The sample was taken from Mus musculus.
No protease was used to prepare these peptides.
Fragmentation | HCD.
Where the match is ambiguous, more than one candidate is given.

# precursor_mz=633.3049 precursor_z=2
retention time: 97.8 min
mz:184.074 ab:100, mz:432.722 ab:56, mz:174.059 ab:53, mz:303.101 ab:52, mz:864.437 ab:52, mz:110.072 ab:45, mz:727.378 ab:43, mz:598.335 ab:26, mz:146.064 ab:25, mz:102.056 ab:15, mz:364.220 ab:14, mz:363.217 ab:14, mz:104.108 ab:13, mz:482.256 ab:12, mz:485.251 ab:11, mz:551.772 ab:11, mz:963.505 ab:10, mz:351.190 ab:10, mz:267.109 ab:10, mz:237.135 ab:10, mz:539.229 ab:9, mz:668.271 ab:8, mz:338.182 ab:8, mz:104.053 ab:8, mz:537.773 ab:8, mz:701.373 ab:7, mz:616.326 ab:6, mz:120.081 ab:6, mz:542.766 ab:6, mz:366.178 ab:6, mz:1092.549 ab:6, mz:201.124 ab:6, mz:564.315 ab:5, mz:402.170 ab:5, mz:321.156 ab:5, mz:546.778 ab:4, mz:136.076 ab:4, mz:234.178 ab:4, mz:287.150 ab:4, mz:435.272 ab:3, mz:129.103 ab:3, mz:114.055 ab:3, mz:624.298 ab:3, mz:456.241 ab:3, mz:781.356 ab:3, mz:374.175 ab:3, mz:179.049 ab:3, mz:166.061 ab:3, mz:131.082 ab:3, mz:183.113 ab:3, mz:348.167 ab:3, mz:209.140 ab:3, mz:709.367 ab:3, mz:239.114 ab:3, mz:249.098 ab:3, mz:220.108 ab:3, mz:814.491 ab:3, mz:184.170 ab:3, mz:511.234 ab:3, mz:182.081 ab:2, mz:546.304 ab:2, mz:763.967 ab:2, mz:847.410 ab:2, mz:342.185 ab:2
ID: [+42.0106]-MEVHELFRY
Probability: 99%
Next best: n/a
Modifications: acetylation on the N-terminus
Elemental formula: C58H84N14O16S
Calculated monoisotopic mass: 1264.5910 Da
Mass error: +3.3 ppm
Matched intensity: 70%
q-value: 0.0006
Source protein: Long-chain-fatty-acid--CoA ligase 1 (Acsl1, P41216)
Organism: Mus musculus
Precursor neutral mass: 1264.595 Da
Order not shown by the fragments: none
Peak annotations: {"432.722": "y6++", "174.059": "b1", "303.101": "b2", "864.437": "y6", "110.072": "immonium H", "727.378": "y5", "598.335": "y4", "146.064": "a1", "102.056": "immonium E", "482.256": "y7++", "485.251": "y3", "963.505": "y7", "267.109": "HE internal", "237.135": "VH internal", "539.229": "b4", "668.271": "b5", "338.182": "y2", "104.053": "immonium M", "537.773": "y8-H2O++", "120.081": "immonium F", "542.766": "b8++", "366.178": "EVH internal", "1092.549": "y8", "402.170": "b3", "321.156": "y2-NH3", "546.778": "y8++", "136.076": "immonium Y", "624.298": "precursor-H2O++", "781.356": "b6", "374.175": "a3", "348.167": "EVH-H2O internal", "209.140": "VH-CO internal", "709.367": "y5-H2O", "239.114": "HE-CO internal", "249.098": "HE-H2O internal", "511.234": "a4", "182.081": "y1", "546.304": "ELFR internal", "847.410": "y6-NH3"}